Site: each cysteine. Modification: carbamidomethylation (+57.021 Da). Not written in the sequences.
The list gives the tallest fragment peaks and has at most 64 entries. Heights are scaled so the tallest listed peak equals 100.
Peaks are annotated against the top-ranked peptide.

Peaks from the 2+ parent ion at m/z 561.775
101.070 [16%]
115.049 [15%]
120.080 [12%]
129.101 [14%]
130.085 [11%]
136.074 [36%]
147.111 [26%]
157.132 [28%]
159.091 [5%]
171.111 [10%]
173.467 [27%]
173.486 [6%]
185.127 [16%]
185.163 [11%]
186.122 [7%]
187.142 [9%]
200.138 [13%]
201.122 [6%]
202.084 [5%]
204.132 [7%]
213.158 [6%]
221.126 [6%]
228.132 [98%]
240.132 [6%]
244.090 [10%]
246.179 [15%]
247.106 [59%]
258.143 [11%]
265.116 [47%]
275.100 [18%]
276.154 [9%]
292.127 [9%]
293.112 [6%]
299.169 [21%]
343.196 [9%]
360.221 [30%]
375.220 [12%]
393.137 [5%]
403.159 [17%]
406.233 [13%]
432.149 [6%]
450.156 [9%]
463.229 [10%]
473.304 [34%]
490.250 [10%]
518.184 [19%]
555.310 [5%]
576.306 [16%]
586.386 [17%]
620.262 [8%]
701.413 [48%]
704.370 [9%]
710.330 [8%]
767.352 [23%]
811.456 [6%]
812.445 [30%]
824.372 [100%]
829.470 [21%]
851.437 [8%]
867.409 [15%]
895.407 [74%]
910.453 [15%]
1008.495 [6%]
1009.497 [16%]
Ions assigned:
147.111	y1
276.154	y2
375.220	y3
490.250	y4
710.330	y6
767.352	y7
824.372	y8
895.407	y9
1008.495	y10
115.049	b1
228.132	b2
299.169	b3
129.101	y1-H2O
130.085	y1-NH3
258.143	y2-H2O
200.138	a2
393.137	internal GGYD
136.074	imm Y
Top hit: (+43.01)-ALAGGGYDVEK
Estimated confidence: fairly high, 85%
Not ruled out: none in contention
Modified residues: carbamylation on the N-terminus | Formula: C48H75N13O18 | Theoretical neutral mass: 1121.5353 Da | Intensity explained: 41% | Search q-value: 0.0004 | Protein's organism: Labeo rohita | Measured neutral mass: 1121.535 Da

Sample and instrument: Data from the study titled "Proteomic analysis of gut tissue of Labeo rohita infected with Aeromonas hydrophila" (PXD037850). The material is from Labeo rohita. Sample conditions: material: intestine tissue; treatment: vehicle (PBS injection); time: 48 hours post infection. Digest: trypsin. Spectra from Orbitrap Fusion, fragmentation method HCD.